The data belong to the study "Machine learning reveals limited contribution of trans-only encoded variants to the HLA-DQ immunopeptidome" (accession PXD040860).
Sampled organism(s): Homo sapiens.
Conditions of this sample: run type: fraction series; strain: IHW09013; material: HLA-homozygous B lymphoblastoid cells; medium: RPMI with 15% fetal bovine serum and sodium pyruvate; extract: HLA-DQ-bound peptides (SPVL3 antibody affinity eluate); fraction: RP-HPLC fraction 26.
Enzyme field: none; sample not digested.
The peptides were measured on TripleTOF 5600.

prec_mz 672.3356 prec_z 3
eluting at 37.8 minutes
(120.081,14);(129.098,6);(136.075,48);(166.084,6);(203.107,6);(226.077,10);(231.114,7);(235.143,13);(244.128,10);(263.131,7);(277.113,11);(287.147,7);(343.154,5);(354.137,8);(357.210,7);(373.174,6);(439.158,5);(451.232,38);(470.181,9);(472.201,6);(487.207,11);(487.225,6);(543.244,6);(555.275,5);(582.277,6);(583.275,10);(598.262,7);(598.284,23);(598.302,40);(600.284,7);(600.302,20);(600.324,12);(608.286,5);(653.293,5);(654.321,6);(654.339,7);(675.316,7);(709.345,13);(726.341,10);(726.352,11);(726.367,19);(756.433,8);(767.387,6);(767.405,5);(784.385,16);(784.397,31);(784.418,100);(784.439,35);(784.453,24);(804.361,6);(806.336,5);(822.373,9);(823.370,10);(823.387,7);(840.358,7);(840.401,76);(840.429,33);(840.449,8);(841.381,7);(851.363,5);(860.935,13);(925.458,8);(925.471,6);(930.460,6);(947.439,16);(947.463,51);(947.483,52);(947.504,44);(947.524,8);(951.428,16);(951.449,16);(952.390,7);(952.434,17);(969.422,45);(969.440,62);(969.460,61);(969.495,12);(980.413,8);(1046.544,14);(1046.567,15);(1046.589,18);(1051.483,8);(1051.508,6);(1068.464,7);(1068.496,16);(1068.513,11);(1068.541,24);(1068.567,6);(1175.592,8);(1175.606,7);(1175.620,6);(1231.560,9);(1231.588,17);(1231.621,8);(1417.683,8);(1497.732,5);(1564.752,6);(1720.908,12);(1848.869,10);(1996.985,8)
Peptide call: KDENLALYVENQFREF, confident
Elemental formula: C91H135N23O29
Monoisotopic mass: 2013.9796 Da
Explained intensity: 48%
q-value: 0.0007
Source protein: Transferrin receptor protein 1 (TFRC, P02786)
Residues: 161-176
Protein's organism: Homo sapiens
Precursor neutral mass: 2013.985 Da
Stretches of unproven order: K1-D2, A6-L7
Assignments:
| m/z | ion |
|---|---|
| 166.084 | y1 |
| 451.232 | y3 |
| 598.302 | y4 |
| 726.352 | y5 |
| 840.401 | y6 |
| 969.440 | y7 |
| 1068.513 | y8 |
| 1231.588 | y9 |
| 244.128 | b2 |
| 373.174 | b3 |
| 487.207 | b4 |
| 600.302 | b5 |
| 784.418 | b7 |
| 947.483 | b8 |
| 1046.544 | b9 |
| 1175.592 | b10 |
| 1417.683 | b12 |
| 709.345 | b12++ |
| 1564.752 | b13 |
| 1720.908 | b14 |
| 860.935 | b14++ |
| 925.458 | b15++ |
| 277.113 | y2-H2O |
| 822.373 | y6-H2O |
| 823.370 | y6-NH3 |
| 951.428 | y7-H2O |
| 952.434 | y7-NH3 |
| 1051.483 | y8-NH3 |
| 470.181 | b4-NH3 |
| 582.277 | b5-H2O |
| 583.275 | b5-NH3 |
| 654.321 | b6-NH3 |
| 767.387 | b7-NH3 |
| 930.460 | b8-NH3 |
| 756.433 | a7 |
| 472.201 | internal-DENL |
| 120.081 | Imm-F |
| 136.075 | Imm-Y |
| 823.387 | y6-H2O 13C |